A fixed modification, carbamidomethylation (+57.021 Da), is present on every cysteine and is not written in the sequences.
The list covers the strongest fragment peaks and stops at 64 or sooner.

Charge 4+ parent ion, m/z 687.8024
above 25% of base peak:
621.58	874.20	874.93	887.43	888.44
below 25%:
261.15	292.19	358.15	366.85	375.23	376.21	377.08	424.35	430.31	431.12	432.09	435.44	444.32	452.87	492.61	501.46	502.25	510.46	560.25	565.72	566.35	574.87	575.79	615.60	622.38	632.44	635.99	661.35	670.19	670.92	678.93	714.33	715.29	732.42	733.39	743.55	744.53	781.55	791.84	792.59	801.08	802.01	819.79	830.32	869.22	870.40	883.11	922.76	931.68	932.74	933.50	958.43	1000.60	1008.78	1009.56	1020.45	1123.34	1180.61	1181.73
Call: KYDEITHPPSTTDDEN(deam)GDKNDNGGK, probability 85%; alternatively KYDEITHPPSTTDDENGDKNDN(deam)GGK, probability 10%
Too few site-determining ions to place the modification firmly.
Chemical formula: C112H170N32O49
Monoisotopic mass: 2747.1794 Da
Explained intensity: 58%
Bonds covered: 11 of 24
Protein match: SWI/SNF complex subunit SWI3 (SWI3, P32591)
Taxon: Saccharomyces cerevisiae
Fragment matches, taking the likeliest candidate: y18^3 621.58, y24^3 874.20, b7 887.43, b7+i 888.44, y18^2 931.68, y9^2 452.87, y11^2 574.87, y17^2 883.11, y23^3 819.79, y10^2 510.46, b14^2 801.08, y8-NH3 or b22^3 830.32, b14-H2O^2 791.84, y12^2 632.44, y3 261.15, b7^2 444.32, y7-H2O 714.33, y4 375.23, b13^2 743.55, y4-NH3 358.15, y8^2 424.35, b2 292.19

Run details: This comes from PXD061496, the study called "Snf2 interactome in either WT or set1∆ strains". Sample species: Saccharomyces cerevisiae. Conditions of this sample: material: Snf2-GFP affinity purification; extract: GFP nanobody pull-down, in-gel trypsin digest. Digestion protease: trypsin. Spectrometer: Orbitrap Fusion. Fragment m/z values are accurate only to about 0.5.